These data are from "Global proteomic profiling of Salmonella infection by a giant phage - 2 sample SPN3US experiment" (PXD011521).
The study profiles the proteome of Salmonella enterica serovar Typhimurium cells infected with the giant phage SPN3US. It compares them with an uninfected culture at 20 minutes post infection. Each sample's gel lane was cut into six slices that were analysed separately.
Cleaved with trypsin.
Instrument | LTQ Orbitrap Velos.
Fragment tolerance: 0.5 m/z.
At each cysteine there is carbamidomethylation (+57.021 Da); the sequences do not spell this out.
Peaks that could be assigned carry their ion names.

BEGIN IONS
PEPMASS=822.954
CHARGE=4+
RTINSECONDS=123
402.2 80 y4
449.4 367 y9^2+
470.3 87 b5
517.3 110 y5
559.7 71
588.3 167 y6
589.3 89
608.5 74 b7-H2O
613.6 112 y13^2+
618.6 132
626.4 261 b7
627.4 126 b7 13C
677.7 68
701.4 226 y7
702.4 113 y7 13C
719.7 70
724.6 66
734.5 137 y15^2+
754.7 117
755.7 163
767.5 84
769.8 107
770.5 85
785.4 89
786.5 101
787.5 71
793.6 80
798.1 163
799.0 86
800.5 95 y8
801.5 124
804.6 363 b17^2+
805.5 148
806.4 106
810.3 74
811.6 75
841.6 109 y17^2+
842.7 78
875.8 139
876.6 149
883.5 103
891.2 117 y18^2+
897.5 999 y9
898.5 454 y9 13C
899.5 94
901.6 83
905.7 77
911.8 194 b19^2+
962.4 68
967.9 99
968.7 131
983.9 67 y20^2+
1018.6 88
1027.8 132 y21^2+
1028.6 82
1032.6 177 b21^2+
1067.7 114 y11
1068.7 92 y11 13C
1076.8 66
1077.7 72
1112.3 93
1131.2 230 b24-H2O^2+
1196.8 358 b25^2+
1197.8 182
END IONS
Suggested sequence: IVTGVGVPQITAVSDAVE(me)ALEGTGIPVIADGGIR (highly likely)
PTMs: methylation on E18
Molecular formula: C145H246N38O48
Calculated monoisotopic mass: 3287.7977 Da
Explained intensity: 59%
Bond coverage: 15 of 33
Measured neutral mass: 3287.787 Da
Residues whose order the peaks leave open: I1-V5, G6-V7, P8-V13, D15-A16, E18-A19, L20-E21, G22-T23, G24-I25, G31-R34